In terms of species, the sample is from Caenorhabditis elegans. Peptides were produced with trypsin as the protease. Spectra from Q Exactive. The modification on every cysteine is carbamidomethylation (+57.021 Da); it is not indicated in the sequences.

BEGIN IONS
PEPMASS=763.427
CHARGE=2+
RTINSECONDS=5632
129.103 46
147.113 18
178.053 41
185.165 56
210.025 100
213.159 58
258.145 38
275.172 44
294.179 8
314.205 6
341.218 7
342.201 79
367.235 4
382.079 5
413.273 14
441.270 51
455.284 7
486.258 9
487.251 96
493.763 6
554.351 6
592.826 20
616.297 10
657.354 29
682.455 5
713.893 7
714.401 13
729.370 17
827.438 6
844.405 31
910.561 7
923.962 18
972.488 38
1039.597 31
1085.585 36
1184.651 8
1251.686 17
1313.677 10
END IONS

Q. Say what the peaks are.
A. 129.103 -> y1-H2O; 147.113 -> y1; 185.165 -> a2; 213.159 -> b2; 258.145 -> y2-NH3; 275.172 -> y2; 314.205 -> a3; 342.201 -> b3; 413.273 -> a4; 441.270 -> b4; 455.284 -> LEVI internal; 486.258 -> KDLE internal; 487.251 -> y4; 554.351 -> b5; 592.826 -> y10 2+; 616.297 -> y5; 657.354 -> y11 2+; 682.455 -> b6; 713.893 -> y12 2+; 729.370 -> y6; 844.405 -> y7; 910.561 -> b8; 972.488 -> y8; 1039.597 -> b9; 1085.585 -> y9; 1184.651 -> y10; 1251.686 -> b11; 1313.677 -> y11

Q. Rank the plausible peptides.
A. VLEVIKDLEPDQK
Conf.: confident

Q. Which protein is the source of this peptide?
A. Prefoldin subunit 2 (pfd-2, Q9N5M2), residues 51 to 63.

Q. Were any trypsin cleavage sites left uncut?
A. After K6; 1 in total.

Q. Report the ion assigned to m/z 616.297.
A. The ion at m/z 616.297 is y5, corresponding to the last 5 residues (EPDQK), charge 1+.

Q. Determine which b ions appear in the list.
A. b2, b3, b4, b5, b6, b8, b9 and b11.